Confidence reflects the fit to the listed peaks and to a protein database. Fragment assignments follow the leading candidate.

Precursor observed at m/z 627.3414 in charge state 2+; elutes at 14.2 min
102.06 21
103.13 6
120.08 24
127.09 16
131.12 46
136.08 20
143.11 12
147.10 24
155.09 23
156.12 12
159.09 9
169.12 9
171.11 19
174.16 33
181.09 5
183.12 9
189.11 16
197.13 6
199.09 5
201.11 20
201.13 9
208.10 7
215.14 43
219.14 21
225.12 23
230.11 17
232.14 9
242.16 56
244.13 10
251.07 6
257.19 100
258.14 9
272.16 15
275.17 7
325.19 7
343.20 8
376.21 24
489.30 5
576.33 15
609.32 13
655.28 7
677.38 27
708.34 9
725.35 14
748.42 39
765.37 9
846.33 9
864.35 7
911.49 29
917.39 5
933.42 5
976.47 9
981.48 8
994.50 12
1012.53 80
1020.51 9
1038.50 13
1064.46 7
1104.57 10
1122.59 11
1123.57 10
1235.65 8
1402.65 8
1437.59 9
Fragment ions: y9 at 1012.53; y7 at 748.42; y8 at 911.49; y6 at 677.38; y3 at 376.21; b2-NH3 at 225.12; immonium Y at 136.08; y5 at 576.33; y10-H2O at 1122.59; y10-NH3 at 1123.57; b7 at 765.37; b3 at 343.20; b3-H2O at 325.19; y2 at 275.17; y4 at 489.30
Best hit: LQTYATSLTQK
ID confidence: confident
Modifications: none; Error: +1.5 ppm; Intensity explained: 29%; Cleavages seen: 8 of 10; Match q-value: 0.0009

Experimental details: Protein digestion was performed with trypsin.